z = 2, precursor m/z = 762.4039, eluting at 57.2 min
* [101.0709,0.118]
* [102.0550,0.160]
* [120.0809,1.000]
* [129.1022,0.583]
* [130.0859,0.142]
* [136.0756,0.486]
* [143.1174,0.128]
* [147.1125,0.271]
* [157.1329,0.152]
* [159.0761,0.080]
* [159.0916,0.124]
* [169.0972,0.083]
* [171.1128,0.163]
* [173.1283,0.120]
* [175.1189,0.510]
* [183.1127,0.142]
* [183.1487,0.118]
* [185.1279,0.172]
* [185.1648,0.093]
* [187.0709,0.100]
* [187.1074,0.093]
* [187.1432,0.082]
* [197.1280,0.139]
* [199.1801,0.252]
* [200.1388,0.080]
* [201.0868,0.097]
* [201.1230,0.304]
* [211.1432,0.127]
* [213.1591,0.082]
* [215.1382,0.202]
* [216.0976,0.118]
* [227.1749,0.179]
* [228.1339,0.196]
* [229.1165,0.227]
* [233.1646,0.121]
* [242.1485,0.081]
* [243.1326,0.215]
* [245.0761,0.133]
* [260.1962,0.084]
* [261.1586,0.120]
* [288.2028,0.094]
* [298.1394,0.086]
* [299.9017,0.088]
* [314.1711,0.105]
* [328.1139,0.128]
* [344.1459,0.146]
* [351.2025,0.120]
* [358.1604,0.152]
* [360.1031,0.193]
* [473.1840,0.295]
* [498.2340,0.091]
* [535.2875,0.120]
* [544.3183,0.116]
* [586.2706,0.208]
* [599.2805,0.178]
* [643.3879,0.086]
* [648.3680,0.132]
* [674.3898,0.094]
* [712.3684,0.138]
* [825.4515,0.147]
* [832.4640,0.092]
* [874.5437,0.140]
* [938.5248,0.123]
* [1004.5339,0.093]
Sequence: IDDELLLITM[Oxidation]FGK
Probability correct: 99%
Modified residues: oxidation on M10 | Calculated monoisotopic mass: 1522.7953 Da | Error: -1.3 ppm | Intensity explained: 44% | Cleavages seen: 10 of 12 | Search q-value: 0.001
Annotation: 102.06 (Imm-E), 120.08 (Imm-F), 129.10 (y1-18), 130.09 (y1-17), 147.11 (y1), 187.11 (y2-17), 201.12 (a2), 229.12 (b2), 344.15 (b3), 351.20 (y3), 358.16 (int. DEL), 360.10 (int. DDE), 473.18 (b4), 498.23 (y4), 535.29 (y5-64), 586.27 (b5), 599.28 (y5), 648.37 (y6-64), 712.37 (y6), 825.45 (y7), 938.52 (y8)

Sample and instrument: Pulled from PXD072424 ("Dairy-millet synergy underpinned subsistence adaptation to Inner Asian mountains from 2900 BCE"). Conditions of this sample: organism: Homo sapiens; material: dental calculus; extract: EDTA demineralization, FASP tryptic digest. The peptides result from digestion with trypsin. What were the spectra measured on? Q Exactive HF.